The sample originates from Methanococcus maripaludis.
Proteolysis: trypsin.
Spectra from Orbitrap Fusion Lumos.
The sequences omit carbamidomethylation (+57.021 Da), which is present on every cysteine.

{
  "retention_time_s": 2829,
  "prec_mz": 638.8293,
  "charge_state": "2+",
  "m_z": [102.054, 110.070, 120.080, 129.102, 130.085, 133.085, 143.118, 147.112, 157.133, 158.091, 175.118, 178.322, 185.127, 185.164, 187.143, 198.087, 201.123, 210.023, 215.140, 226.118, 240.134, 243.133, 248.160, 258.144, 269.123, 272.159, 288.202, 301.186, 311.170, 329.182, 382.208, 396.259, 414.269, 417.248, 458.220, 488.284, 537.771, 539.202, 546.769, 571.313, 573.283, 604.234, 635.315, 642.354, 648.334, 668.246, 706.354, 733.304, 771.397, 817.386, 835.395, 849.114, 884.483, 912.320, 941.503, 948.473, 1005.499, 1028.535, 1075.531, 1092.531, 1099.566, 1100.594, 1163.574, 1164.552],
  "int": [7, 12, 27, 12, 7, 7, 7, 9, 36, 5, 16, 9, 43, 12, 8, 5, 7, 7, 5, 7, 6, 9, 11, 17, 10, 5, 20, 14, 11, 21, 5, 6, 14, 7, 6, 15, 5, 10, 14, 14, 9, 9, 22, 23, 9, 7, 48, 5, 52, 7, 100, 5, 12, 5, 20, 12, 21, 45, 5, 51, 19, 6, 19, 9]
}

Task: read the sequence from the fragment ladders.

Precursor m/z = 638.8293, charge = 2+, neutral mass = 1275.644 Da.

The y series is read from the C-terminus and starts from water plus a proton (19.018):
y1 175.118: +156.100 = R
y2 288.202: +113.084 = L/I
y3 417.248: +129.046 = E
y4 488.284: +71.036 = A
y5 635.315: +147.031 = M(+15.99)
y6 706.354: +71.039 = A
y7 835.395: +129.041 = E
y8 948.473: +113.078 = L/I
y9 1005.499: +57.026 = G
y10 1092.531: +87.032 = S
y11 1163.574: +71.043 = A
From the final y ion to the whole peptide (MH+): 113.08 = L/I

b-ion series, N-terminus onward, starting at 1.007 (a proton):
b2 185.127: +184.120 = a gap, perhaps A + L/I
b3 272.159: +87.032 = S
b4 329.182: +57.023 = G
b6 571.313: +242.131 = a gap, perhaps E + L/I, or K + N
b7 642.354: +71.041 = A

The match is IASGIEAM(ox)AELR (calculated mass 1275.649 Da). The steps do not tell L from I, so the letters chosen there are not shown by the ladders.

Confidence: very high
Identified fragments: 175.12: y1 +R | 288.20: y2 +L | 417.25: y3 +E | 488.28: y4 +A | 635.32: y5 +M(ox) | 706.35: y6 +A | 835.40: y7 +E | 948.47: y8 +I | 1005.50: y9 +G | 1092.53: y10 +S | 546.77: y10^2 | 1163.57: y11 +A | 185.13: b2 +IA | 272.16: b3 +S | 329.18: b4 +G | 571.31: b6 +IE | 642.35: b7 +A | 158.09: y1-NH3 | 771.40: y7-CH4SO | 817.39: y7-H2O | 884.48: y8-CH4SO | 941.50: y9-CH4SO | 1028.54: y10-CH4SO | 537.77: y10-H2O^2 | 1099.57: y11-CH4SO | 573.28: y11-H2O^2 | 311.17: b4-H2O | 157.13: a2 | 301.19: a4 | 215.14: IE-CO internal | 240.13: SGI-H2O internal | 243.13: IE internal | 258.14: SGI internal | 102.05: imm. E